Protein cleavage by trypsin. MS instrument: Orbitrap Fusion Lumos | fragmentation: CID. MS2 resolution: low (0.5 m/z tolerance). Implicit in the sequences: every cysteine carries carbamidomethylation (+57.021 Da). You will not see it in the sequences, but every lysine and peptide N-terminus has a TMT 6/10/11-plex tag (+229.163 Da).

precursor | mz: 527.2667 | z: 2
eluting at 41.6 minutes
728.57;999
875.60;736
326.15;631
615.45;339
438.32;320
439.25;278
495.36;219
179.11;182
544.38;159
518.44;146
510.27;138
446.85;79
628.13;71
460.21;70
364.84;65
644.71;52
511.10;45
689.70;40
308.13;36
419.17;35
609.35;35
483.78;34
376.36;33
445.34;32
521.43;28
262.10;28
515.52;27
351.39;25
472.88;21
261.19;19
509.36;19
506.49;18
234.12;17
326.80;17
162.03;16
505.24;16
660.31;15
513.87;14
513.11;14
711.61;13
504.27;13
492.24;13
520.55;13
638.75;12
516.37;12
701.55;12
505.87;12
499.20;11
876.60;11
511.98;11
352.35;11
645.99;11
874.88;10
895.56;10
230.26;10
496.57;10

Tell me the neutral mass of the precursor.
Using (m/z − 1.00728) × 2, the mass is 1052.519 Da.

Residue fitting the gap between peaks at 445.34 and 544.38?
The match is valine (V): gap 99.04, residue mass 99.07.

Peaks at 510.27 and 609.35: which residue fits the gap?
The residue matching the gap of 99.08 is valine (V), residue mass 99.07.

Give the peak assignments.
y1 179.11; y2-H2O 308.13; y2 326.15; y3 439.25; b2 445.34; y4 510.27; y4+i 511.10; p-H2O²⁺ 518.44; b3 544.38; y5 609.35; b4 615.45; b5 728.57; b6 875.60; b6+i 876.60

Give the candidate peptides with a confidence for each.
TNVALM[+15.9949]C
Conf.: near certain

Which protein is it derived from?
U5 small nuclear ribonucleoprotein 200 kDa helicase (SNRNP200, O75643), residues 510 to 516.

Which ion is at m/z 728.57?
That peak, m/z 728.57, is b5: the first 5 residues (TNVAL), charge 1+.

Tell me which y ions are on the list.
y1, y2, y3, y4 and y5.